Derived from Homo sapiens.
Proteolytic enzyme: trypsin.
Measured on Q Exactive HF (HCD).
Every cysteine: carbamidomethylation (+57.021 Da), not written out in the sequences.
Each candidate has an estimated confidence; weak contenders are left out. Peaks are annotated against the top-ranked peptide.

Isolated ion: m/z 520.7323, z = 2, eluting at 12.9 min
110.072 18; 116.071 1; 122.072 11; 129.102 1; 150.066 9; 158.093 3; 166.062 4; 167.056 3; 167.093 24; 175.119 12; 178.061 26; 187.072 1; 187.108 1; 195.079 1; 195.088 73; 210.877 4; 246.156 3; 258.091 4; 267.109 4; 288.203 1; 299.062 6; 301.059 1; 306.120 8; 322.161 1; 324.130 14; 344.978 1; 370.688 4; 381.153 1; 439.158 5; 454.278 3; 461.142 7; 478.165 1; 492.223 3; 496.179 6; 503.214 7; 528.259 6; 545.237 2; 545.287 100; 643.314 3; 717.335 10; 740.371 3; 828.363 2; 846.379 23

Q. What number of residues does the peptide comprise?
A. Its length is 9 residues.

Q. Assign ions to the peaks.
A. 110.072 is imm(H); 158.093 is y1-NH3; 167.093 is a2; 175.119 is y1; 187.072 is internal EG; 195.088 is b2; 258.091 is internal PC; 267.109 is internal HE; 288.203 is y2; 306.120 is b3-H2O; 324.130 is b3; 381.153 is b4; 439.158 is internal HEGD; 478.165 is b5-H2O; 492.223 is y8++; 496.179 is b5; 528.259 is y4-NH3; 545.287 is y4; 717.335 is y6; 828.363 is y7-H2O; 846.379 is y7

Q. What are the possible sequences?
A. GHEGDPCLR (secure)

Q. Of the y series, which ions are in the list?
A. y1, y2, y4, y6, y7 and y8.

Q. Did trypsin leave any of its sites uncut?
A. No missed cleavages.

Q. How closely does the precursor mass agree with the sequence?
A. Expected m/z 520.7325; deviation -0.5 ppm.

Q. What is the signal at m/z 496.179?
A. For m/z 496.179, the assignment is b5: the first 5 residues (GHEGD), charge 1+.